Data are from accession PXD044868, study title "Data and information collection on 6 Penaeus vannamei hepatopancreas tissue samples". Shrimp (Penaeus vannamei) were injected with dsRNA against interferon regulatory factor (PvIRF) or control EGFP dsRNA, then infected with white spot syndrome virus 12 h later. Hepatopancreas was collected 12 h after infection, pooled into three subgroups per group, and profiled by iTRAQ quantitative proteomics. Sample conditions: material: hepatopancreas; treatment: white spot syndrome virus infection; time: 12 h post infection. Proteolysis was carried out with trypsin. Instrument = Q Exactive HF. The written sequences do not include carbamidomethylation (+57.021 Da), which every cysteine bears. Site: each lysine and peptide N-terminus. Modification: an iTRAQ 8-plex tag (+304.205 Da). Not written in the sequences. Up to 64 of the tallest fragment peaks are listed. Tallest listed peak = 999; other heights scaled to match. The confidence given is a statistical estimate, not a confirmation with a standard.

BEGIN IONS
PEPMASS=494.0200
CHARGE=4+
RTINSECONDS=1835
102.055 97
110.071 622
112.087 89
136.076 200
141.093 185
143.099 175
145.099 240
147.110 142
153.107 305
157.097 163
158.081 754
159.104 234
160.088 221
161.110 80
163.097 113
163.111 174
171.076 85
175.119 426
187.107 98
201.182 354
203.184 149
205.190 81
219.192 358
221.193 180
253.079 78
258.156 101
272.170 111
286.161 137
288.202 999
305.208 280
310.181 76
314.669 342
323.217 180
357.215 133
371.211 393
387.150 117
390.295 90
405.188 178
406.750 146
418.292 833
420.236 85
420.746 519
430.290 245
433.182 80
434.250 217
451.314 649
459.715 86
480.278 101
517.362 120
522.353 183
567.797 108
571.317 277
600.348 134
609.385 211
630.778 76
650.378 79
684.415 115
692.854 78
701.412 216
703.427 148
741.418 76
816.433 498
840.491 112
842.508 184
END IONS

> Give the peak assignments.
102.06 imm(E), 110.07 imm(H), 286.16 b2^2+, 314.67 b3^2+, 371.21 b4^2+, 420.24 y5^2+, 420.75 b5^2+, 434.25 b1, 451.31 y1, 522.35 y2, 567.80 b7^2+, 571.32 b2, 600.35 a3, 609.39 y3, 741.42 b4, 840.49 b5

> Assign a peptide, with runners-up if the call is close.
* EHGLVFM[Oxidation]ETSAK | very high

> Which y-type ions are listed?
y1, y2, y3 and y5.

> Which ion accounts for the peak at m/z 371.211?
The peak at m/z 371.211 comes from b4^2+, that is, the first 4 residues (EHGL), charge 2+.

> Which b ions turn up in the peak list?
b1, b2, b3, b4, b5 and b7.